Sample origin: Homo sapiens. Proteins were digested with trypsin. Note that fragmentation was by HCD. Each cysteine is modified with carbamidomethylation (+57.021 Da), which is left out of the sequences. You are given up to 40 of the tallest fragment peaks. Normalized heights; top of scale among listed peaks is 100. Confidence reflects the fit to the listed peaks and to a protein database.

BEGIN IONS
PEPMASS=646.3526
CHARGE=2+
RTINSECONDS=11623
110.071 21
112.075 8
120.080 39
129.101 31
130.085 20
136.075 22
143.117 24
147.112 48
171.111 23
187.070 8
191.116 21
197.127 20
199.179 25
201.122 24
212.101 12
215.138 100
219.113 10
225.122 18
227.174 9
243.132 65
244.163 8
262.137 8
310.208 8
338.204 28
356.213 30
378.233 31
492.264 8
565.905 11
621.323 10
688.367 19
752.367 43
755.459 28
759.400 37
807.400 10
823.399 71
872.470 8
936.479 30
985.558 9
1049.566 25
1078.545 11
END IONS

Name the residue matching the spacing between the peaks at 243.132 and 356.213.
The spacing comes out at 113.081. That corresponds to leucine or isoleucine (L/I), residue mass 113.084.

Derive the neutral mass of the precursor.
It comes to 1290.691 Da, via (m/z − 1.00728) × 2.

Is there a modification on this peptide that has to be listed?
Yes. Modification list: oxidation on M8.

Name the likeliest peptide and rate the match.
EILLAMLM[Oxidation]VDK (0.95)

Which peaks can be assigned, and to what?
y1-H2O 129.101, y1-NH3 130.085, y1 147.112, internal IL-CO 199.179, a2 215.138, b2-H2O 225.122, internal IL 227.174, b2 243.132, y2 262.137, b3-H2O 338.204, b3 356.213, y5 621.323, y6-CH4SO 688.367, y6 752.367, y7-CH4SO 759.400, y7 823.399, y8 936.479, y9 1049.566